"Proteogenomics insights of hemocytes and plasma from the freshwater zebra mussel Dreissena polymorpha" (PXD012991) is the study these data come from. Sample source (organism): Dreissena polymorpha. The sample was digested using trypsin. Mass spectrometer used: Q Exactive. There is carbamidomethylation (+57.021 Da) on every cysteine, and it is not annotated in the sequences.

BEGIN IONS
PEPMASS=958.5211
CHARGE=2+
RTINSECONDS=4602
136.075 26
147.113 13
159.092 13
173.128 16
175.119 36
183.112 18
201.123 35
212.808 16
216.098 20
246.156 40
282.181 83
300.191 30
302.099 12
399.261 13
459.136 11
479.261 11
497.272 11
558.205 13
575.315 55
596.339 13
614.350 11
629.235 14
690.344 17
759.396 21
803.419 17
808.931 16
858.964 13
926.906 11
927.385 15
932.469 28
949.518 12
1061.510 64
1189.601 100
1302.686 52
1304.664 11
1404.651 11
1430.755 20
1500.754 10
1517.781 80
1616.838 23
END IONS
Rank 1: VTVVSQIKEELDSIEAR (prob. 99%)
PTMs: none | Calculated mass: 1915.0262 Da | Mass error: +0.7 ppm | Observed mass: 1915.028 Da | Order not fixed by the main ion series: V1-T2, S13-E15
Fragment annotation: 173.128 a2, 175.119 y1, 183.112 b2-H2O, 201.123 b2, 216.098 internal SQ, 246.156 y2, 282.181 b3-H2O, 300.191 b3, 399.261 b4, 575.315 y5, 596.339 b6-H2O, 614.350 b6, 690.344 y6, 759.396 y13++, 803.419 y7, 808.931 y14++, 932.469 y8, 949.518 parent-H2O++, 1061.510 y9, 1189.601 y10, 1302.686 y11, 1430.755 y12, 1500.754 y13-NH3, 1517.781 y13, 1616.838 y14